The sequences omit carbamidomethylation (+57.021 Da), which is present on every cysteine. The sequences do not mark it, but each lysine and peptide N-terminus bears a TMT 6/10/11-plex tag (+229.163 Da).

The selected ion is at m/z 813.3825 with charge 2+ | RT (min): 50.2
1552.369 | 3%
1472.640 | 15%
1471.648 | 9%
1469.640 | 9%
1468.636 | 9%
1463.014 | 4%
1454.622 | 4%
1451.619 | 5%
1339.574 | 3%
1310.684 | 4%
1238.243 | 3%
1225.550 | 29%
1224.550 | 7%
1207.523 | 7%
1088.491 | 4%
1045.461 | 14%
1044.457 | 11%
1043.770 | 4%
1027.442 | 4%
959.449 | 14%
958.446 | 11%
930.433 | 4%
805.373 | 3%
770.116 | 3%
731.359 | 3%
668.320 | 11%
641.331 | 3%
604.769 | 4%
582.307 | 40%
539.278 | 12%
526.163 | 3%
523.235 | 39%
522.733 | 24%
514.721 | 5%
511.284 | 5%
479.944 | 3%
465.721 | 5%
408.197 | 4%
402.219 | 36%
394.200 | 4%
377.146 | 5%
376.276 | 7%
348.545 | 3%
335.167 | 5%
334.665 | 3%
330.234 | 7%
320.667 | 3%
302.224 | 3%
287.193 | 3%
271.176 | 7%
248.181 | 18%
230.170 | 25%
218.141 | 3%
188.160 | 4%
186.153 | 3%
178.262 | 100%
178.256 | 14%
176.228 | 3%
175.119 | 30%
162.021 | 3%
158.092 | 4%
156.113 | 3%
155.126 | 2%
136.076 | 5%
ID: GDHEFNDYMIR
P(correct): 0.99
Close rivals: none
Mods: only the fixed ones; Elemental formula: C68[13C]4H105N18[15N]O22S; Calculated mass: 1624.7507 Da; Bond coverage: 8 of 10; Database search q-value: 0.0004; Protein match: Cap-specific mRNA (nucleoside-2'-O-)-methyltransferase 1 (Cmtr1, G3HKE3); Residues the ladder does not order: N6-D7, M9-I10
Peak labels: 136.076 -> imm(Y), 158.092 -> y1-NH3, 175.119 -> y1, 230.170 -> cleaved tag, 271.176 -> y2-NH3, 287.193 -> b1, 377.146 -> int FND, 402.219 -> b2, 408.197 -> b5++, 511.284 -> a3, 522.733 -> b7++, 539.278 -> b3, 582.307 -> y4, 668.320 -> b4, 958.446 -> y7, 1027.442 -> b7-NH3, 1044.457 -> b7, 1207.523 -> b8, 1224.550 -> y9, 1339.574 -> y10

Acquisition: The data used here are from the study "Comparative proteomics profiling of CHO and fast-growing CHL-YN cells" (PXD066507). Sample from Cricetulus griseus. Experimental condition: tmt channels: CHO-K1-IgG cells, CHL-YN-IgG cells, lung tissue (triplicates); fraction: 23. Proteolytic enzyme: trypsin. Data were collected with HCD fragmentation on Orbitrap Fusion Lumos.